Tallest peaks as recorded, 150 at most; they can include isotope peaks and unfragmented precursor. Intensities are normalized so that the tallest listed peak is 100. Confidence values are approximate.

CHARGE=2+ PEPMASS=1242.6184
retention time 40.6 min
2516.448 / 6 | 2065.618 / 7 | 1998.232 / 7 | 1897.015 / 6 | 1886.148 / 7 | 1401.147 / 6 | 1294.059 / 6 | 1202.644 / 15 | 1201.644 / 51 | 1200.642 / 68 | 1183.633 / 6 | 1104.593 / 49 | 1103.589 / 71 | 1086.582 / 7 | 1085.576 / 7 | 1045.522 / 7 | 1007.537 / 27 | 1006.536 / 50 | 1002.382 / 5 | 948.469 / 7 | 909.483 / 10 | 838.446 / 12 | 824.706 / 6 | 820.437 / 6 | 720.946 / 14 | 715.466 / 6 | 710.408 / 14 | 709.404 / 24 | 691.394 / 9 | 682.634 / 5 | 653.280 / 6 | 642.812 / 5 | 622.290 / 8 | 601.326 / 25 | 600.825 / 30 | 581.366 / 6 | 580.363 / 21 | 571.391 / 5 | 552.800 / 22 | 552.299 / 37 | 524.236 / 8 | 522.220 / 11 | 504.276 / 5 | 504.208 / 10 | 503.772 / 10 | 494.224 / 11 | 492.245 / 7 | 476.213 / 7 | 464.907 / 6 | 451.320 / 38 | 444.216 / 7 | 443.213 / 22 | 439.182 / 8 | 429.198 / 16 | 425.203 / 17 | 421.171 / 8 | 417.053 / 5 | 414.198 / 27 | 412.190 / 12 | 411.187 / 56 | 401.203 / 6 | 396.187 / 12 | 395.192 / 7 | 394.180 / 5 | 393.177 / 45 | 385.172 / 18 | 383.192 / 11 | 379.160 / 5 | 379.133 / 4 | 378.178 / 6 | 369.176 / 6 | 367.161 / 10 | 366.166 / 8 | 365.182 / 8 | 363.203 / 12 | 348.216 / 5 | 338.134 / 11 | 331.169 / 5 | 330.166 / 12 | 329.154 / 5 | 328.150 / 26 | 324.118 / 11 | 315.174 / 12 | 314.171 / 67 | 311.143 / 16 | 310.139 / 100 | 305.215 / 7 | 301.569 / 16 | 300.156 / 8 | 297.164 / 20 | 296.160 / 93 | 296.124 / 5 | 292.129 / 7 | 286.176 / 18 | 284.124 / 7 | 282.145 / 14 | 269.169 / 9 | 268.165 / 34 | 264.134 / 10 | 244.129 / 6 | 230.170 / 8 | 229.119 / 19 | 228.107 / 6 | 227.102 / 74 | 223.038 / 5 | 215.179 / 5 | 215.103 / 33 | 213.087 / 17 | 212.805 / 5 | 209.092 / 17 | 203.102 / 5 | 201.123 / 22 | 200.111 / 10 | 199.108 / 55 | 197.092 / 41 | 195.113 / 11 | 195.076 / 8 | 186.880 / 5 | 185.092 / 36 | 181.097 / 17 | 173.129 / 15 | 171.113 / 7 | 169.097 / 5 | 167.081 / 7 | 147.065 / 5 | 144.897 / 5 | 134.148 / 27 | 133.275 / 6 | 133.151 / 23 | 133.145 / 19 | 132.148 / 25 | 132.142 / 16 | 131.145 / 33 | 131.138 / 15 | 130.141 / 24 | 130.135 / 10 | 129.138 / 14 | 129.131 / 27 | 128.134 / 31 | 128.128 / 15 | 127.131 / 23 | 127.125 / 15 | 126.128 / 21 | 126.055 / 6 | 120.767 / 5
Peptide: (ac)-ATVEPETTPTTNPPPAEEEK(tmtpro)
P(correct): 99%
Modifications: acetylation on the N-terminus and a TMTpro tag on K20
Molecular formula: C101[13C]7H171N23[15N]2O41
Theoretical neutral mass: 2483.2240 Da
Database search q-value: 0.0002
Protein: Eukaryotic translation initiation factor 4E (Eif4e, P63074)
Measured neutral mass: 2483.222 Da
Peak identities:
126.128,reporter ion
127.125,reporter ion
127.131,reporter ion
128.128,reporter ion
128.134,reporter ion
129.131,reporter ion
129.138,reporter ion
130.135,reporter ion
130.141,reporter ion
131.138,reporter ion
131.145,reporter ion
132.142,reporter ion
132.148,reporter ion
133.145,reporter ion
133.151,reporter ion
134.148,reporter ion
197.092,b2-H2O
215.103,b2
282.145,internal TTP-H2O
286.176,a3
296.160,b3-H2O
297.164,b3-H2O iso1
300.156,internal TTP
305.215,whole tag
310.139,internal PET-H2O
311.143,internal PET-H2O iso1
314.171,b3
315.174,b3 iso1
328.150,internal PET
329.154,internal PET iso1
330.166,internal TVE
331.169,internal TVE iso1
363.203,internal PPPA
395.192,internal PPAE
401.203,internal TTPT
414.198,internal PTTN
425.203,b4-H2O
429.198,internal PETT
443.213,b4
444.216,b4 iso1
451.320,y1
492.245,internal PPPAE
524.236,internal PPAEE
580.363,y2
581.366,y2 iso1
653.280,internal PPAEEE
691.394,y3-H2O
709.404,y3
710.408,y3 iso1
820.437,y4-H2O
838.446,y4
909.483,y5
1006.536,y6
1007.537,y6 iso1
1085.576,y7-H2O
1086.582,y7-H2O iso1
1103.589,y7
1104.593,y7 iso1
1200.642,y8
1201.644,y8 iso1
1202.644,y8 iso2

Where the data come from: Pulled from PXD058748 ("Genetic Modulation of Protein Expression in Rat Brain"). The sample analysed here came from Rattus norvegicus. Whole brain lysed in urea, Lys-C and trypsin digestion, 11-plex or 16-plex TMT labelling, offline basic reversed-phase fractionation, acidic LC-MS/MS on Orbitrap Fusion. The sample: material: whole brain. The digesting enzyme was trypsin. The instrument was Orbitrap Fusion, and the fragmentation method was HCD.